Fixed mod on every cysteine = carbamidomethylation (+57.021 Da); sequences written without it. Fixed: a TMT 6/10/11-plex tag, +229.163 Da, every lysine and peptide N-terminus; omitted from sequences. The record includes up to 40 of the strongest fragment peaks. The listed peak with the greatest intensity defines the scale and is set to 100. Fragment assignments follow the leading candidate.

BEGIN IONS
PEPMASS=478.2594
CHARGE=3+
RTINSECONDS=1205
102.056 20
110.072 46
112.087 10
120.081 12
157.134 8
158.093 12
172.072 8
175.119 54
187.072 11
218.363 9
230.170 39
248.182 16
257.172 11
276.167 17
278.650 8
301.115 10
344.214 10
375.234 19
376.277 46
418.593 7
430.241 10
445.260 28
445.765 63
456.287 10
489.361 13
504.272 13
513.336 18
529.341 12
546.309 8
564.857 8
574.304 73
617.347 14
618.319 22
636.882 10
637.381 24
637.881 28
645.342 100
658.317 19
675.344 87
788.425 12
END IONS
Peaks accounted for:
mz,ion
175.119,y1
276.167,y2
375.234,y3
504.272,y4
618.319,y5
675.344,y6
788.425,y7
430.241,y8 2+
344.214,b1
445.260,b2
574.304,b3
645.342,b4
158.093,y1-NH3
658.317,y6-NH3
546.309,a3
617.347,a4
172.072,int(GN)
301.115,int(GNE)
102.056,imm. E
112.087,imm. R-NH3
230.170,intact tag
Top hit: NTEAIGNEVTR, 99%
PTMs: only the fixed ones
Chemical formula: C56[13C]4H102N17[15N]O22
Calculated mass: 1431.7521 Da
Precursor mass error: +3.0 ppm
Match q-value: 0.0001
Measured neutral mass: 1431.756 Da
Residues the ladder does not order: none

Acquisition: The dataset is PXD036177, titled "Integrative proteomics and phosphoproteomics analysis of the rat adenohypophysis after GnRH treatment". Species sampled: Rattus norvegicus. Protein cleavage by trypsin. Acquisition: HCD on Q Exactive HF.